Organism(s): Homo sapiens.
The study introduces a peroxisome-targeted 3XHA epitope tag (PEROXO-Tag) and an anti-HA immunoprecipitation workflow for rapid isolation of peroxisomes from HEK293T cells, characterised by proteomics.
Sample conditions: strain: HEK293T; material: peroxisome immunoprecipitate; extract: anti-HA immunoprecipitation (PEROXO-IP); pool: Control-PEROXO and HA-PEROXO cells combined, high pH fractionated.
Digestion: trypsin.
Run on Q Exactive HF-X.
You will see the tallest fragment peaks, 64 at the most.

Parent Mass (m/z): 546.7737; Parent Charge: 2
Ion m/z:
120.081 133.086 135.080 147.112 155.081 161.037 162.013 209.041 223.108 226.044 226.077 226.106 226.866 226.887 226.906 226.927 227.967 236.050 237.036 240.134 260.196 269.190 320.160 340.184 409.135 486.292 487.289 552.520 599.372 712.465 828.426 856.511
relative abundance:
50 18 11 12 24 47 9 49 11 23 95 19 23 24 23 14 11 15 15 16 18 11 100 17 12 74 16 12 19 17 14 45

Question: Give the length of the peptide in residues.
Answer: Peptide length = 10 residues.

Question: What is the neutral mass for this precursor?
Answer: A neutral mass of 1091.533 Da follows from (m/z − 1.00728) × 2.

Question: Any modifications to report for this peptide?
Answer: Yes - methylthio (MMTS) blocking on C2.

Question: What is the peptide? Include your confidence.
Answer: SC(mmts)GSLLPELK (0.99)

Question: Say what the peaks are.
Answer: {"y4": 486.292, "a2": 209.041, "y8": 856.511, "y5": 599.372, "y2": 260.196, "int LPE": 340.184, "y6": 712.465, "b2": 237.036, "y1": 147.112}

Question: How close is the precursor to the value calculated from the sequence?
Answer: Theoretical m/z = 546.7750, thus error = -2.4 ppm.

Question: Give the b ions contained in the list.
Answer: b2.

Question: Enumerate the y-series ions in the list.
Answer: y1, y2, y4, y5, y6 and y8.